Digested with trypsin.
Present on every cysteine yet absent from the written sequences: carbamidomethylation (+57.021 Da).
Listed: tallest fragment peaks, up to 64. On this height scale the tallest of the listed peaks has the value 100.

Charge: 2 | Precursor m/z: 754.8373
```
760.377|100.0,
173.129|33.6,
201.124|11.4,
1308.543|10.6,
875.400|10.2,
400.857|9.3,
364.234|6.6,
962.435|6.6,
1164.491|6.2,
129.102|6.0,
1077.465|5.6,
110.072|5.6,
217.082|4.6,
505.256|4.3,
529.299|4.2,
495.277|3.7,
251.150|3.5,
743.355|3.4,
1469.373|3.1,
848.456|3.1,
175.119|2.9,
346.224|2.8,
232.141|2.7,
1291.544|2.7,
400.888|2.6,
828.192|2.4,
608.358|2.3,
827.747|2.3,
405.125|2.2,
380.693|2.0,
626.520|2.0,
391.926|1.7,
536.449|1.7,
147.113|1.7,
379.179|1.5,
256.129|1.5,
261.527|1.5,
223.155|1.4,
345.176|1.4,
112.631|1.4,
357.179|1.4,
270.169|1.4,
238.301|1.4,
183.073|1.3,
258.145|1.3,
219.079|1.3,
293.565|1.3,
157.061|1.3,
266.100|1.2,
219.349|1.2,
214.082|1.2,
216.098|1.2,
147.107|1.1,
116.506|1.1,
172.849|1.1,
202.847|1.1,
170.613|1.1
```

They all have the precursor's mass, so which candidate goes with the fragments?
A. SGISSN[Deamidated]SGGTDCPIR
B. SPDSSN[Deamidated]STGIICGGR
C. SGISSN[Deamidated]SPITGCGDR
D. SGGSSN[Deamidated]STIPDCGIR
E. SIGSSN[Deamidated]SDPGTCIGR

Result: E, SIGSSN[Deamidated]SDPGTCIGR. The matched b and y ions number 7 for A, 2 for B, 7 for C, 2 for D and 13 for E.

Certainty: 99%
Assigned peaks: y(1) (175.12); y(2) (232.14); y(4) (505.26); y(7) (760.38); y(7)^2 (380.69); y(8) (875.40); y(9) (962.44); y(10) (1077.47); y(11) (1164.49); y(13) (1308.54); b(2) (201.12); b(3) (258.15); b(4) (345.18); y(7)-17 (743.36); a(2) (173.13); int PGT (256.13); int SN[Deamidated]SD (405.13)